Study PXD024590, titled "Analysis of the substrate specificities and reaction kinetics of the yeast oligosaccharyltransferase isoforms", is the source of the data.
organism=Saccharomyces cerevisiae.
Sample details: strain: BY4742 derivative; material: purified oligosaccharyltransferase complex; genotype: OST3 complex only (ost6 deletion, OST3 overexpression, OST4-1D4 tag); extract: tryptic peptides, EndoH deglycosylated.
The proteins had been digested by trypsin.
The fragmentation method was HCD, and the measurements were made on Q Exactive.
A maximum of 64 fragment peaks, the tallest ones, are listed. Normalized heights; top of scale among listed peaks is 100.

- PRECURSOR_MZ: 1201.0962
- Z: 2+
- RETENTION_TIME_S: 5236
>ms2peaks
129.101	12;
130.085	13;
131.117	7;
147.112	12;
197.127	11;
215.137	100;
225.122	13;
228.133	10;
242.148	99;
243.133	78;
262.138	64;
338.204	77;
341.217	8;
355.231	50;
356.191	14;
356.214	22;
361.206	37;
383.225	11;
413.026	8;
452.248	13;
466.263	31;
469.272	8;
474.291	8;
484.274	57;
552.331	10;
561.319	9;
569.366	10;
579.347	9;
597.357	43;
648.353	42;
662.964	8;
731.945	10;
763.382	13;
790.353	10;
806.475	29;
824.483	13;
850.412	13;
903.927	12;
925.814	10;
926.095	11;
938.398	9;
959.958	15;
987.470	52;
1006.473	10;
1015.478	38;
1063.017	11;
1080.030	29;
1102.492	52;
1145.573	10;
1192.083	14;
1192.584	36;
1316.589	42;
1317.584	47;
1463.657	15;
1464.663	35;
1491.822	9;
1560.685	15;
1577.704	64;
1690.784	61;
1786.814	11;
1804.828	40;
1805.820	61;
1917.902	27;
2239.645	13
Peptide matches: {"EILQLNLNFDVDHSDSSLVDK": 0.99}
Modifications: none; Elemental formula: C104H165N27O38; Error: -1.3 ppm; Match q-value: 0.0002; Protein match: Dolichyl-diphosphooligosaccharide--protein glycosyltransferase subunit SWP1 (SWP1, Q02795); Stretches of unproven order: E1-I2, D10-V11
Matched peaks: 147.112 y1; 262.138 y2; 361.206 y3; 474.291 y4; 561.319 y5; 648.353 y6; 763.382 y7; 850.412 y8; 987.470 y9; 1102.492 y10; 1316.589 y12; 1463.657 y13; 1577.704 y14; 1690.784 y15; 1804.828 y16; 1917.902 y17; 1080.030 y19^2; 243.133 b2; 356.214 b3; 484.274 b4; 597.357 b5; 824.483 b7; 129.101 y1-18; 130.085 y1-17; 1560.685 y14-17; 1786.814 y16-18; 225.122 b2-18; 338.204 b3-18; 466.263 b4-18; 579.347 b5-18; 806.475 b7-18; 215.137 a2; 569.366 a5; 1192.083 precursor-18^2; 1192.584 precursor-17^2; 228.133 internal LN; 242.148 internal LQ; 341.217 internal LNL; 355.231 internal ILQ; 356.191 internal QLN; 469.272 internal LQLN; 1317.584 y12 iso1; 1805.820 y16 iso1